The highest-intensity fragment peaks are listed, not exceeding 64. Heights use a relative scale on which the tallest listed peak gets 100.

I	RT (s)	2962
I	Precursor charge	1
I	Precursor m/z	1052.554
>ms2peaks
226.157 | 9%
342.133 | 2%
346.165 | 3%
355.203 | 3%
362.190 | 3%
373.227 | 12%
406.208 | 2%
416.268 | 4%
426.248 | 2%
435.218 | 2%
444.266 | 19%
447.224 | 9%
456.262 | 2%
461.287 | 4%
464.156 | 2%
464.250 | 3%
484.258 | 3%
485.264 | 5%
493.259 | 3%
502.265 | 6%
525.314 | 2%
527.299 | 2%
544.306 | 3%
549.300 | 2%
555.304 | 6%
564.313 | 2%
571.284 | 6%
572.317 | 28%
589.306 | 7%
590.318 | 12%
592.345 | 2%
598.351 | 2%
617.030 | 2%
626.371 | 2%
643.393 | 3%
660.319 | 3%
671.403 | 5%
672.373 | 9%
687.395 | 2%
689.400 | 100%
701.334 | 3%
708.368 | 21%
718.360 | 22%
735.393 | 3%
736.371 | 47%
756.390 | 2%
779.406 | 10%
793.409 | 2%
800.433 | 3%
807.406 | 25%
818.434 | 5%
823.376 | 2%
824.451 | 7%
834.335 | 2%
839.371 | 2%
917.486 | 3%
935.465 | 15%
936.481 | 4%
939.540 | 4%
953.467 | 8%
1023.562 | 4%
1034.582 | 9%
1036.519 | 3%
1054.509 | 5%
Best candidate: FSEPKFAQV 99%
Theoretical neutral mass: 1051.5338 Da | Share of listed intensity explained: 71% | Species: Homo sapiens
Fragment annotation: 226.16 -> PK internal, 355.20 -> EPK internal, 373.23 -> PKF internal, 444.27 -> PKFA internal, 447.22 -> y4-NH3, 464.25 -> y4, 502.27 -> EPKF internal, 571.28 -> b5-H2O, 572.32 -> PKFAQ internal, 589.31 -> b5, 592.35 -> y5, 672.37 -> y6-NH3, 689.40 -> y6, 708.37 -> a6, 718.36 -> b6-H2O, 736.37 -> b6, 779.41 -> a7, 800.43 -> y7-H2O, 807.41 -> b7, 818.43 -> y7, 935.47 -> b8, 936.48 -> b8 13C

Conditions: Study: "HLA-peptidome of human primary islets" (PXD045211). The sample was prepared from Homo sapiens. Sample conditions: material: pancreatic islets; clinical group: non-diabetic donor; treatment: none (untreated); extract: HLA class I-bound peptides (W6/32 immunoprecipitation). Which protease was used? None; the peptides were measured undigested. Analysis was carried out on timsTOF SCP.